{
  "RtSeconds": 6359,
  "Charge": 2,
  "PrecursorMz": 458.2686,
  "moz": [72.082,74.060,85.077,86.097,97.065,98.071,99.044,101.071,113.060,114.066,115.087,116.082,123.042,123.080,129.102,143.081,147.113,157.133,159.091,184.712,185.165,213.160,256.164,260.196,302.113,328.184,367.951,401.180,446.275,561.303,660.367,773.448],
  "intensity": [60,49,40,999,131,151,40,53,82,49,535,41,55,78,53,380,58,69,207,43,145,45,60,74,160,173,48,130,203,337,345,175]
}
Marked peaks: 72.082 immonium V | 86.097 immonium L/I | 115.087 a2 | 129.102 y1-H2O | 143.081 b2 | 147.113 y1 | 159.091 immonium W | 185.165 int(LV-CO) | 213.160 int(LV) | 256.164 b3 | 260.196 y2 | 302.113 int(DW) | 328.184 int(LVD) | 401.180 int(VDW) | 446.275 y3 | 561.303 y4 | 660.367 y5 | 773.448 y6
Best hit: AALVDWLK
Reliability: near certain, 99%
Mods: none
Chemical formula: C44H70N10O11
Monoisotopic mass: 914.5226 Da
Precursor error: +0.1 ppm
Share of listed intensity explained: 82%
Bond coverage: 6 of 7
From protein: Alpha-amylase (CHLRE_08g384750v5, A0A2K3DIB0)
Protein positions: 250-257
Measured neutral mass: 914.523 Da
Stretches of unproven order: none

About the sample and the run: Species of origin: Chlamydomonas reinhardtii. Sample conditions: material: soluble secretome of mating gametes; extract: SDS-PAGE gel slice, tryptic digest. Digestion: trypsin. The instrument used was Orbitrap Fusion.